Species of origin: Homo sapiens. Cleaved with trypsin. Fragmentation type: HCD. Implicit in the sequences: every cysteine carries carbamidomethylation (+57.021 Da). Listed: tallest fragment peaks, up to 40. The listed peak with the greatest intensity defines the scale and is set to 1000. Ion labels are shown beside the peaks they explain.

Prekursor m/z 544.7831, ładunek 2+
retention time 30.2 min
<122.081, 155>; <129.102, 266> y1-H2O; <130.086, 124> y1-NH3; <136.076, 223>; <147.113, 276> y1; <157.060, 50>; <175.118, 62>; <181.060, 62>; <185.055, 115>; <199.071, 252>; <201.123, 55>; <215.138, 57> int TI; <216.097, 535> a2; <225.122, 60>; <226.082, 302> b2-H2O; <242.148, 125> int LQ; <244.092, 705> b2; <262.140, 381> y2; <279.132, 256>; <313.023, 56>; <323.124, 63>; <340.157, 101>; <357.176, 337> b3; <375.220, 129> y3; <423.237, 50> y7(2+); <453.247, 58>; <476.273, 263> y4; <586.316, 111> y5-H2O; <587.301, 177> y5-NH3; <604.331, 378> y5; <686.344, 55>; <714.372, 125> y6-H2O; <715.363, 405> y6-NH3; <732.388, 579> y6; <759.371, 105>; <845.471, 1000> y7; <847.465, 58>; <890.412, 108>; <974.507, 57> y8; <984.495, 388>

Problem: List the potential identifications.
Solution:
1. NELQQTIN[+0.9840]K (confidence 99%)

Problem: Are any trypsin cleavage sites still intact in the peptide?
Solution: No.

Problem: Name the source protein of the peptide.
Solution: Kinetochore protein NDC80 homolog (NDC80, O14777), residues 374 to 382.